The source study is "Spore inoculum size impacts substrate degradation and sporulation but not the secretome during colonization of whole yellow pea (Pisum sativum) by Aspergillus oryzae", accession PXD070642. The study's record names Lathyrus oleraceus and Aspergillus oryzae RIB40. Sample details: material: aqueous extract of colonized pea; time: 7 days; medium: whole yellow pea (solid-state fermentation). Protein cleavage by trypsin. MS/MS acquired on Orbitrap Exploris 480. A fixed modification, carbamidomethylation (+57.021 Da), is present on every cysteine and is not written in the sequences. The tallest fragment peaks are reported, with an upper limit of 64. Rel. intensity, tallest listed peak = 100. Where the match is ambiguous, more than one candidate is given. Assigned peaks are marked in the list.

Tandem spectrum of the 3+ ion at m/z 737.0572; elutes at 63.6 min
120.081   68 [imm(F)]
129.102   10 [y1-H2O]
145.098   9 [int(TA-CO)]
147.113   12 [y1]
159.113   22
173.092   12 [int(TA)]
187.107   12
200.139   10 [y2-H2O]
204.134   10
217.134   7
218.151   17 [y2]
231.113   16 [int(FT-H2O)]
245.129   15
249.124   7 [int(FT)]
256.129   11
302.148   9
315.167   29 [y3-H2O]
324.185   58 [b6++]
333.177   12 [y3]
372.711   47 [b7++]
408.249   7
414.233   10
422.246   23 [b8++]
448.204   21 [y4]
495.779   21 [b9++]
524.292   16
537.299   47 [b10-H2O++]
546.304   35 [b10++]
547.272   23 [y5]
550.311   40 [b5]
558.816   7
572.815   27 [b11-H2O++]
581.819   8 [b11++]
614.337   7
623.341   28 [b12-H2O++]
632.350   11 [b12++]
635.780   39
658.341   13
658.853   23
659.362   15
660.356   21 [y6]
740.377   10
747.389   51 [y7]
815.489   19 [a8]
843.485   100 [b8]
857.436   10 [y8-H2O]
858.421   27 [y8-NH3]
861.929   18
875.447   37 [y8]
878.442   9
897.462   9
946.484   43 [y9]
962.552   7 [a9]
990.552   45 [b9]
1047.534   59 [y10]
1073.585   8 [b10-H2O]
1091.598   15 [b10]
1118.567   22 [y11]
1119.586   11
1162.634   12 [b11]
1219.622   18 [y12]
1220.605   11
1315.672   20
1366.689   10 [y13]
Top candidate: RPPQAPPVFTATAQSIVDDAK
How sure: 99%
Mods: none | Formula: C98H157N27O31 | Monoisotopic mass: 2208.1539 Da | Error: -1.9 ppm | Share of listed intensity explained: 78% | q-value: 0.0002 | Organism: Aspergillus oryzae | Order taken from the database: R1-A5